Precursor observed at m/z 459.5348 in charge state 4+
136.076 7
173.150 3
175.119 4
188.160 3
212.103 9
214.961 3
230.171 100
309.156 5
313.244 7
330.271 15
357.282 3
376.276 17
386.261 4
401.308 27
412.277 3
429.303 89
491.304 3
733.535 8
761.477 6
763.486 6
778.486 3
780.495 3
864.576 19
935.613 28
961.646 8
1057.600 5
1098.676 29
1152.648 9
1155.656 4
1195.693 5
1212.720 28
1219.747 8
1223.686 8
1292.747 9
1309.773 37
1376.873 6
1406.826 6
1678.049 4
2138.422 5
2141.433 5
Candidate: (+229.16)-KAPPNYAMK(+229.16)K(+229.16) (very high)
PTMs: a TMT 6/10/11-plex tag on the N-terminus, a TMT 6/10/11-plex tag on K9 and a TMT 6/10/11-plex tag on K10
Mass error: -0.4 ppm
Matched intensity: 80%
Cleavages seen: 8 of 9
Protein: RNA polymerase-associated protein RTF1 homolog (RTF1, Q92541)
Species: Homo sapiens
Observed mass: 1834.110 Da
Order not fixed by the main ion series: K1-A2
Explained peaks: 136.076 is imm. Y; 212.103 is int PN; 230.171 is whole tag; 309.156 is int PPN; 330.271 is a1; 376.276 is y1; 401.308 is a2; 412.277 is b2-NH3; 429.303 is b2; 733.535 is y2; 864.576 is y3; 935.613 is y4; 1098.676 is y5; 1195.693 is y6-NH3; 1212.720 is y6; 1292.747 is y7-NH3; 1309.773 is y7; 1406.826 is y8

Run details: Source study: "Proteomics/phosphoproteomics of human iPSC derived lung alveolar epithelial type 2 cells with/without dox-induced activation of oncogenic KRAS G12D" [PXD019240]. Sample: Homo sapiens. Sample details: strain: iPSC line with NKX2-1 GFP and SFTPC tdTomato reporters; material: iPSC-derived alveolar epithelial type 2 cells; genotype: doxycycline-inducible KRAS G12D in AAVS1; extract: whole proteome; tmt mix: doxycycline vs vehicle. The proteins were cleaved with trypsin. Instrument of acquisition: Q Exactive HF-X. The software merged each recognised isotope cluster into one peak at charge 1.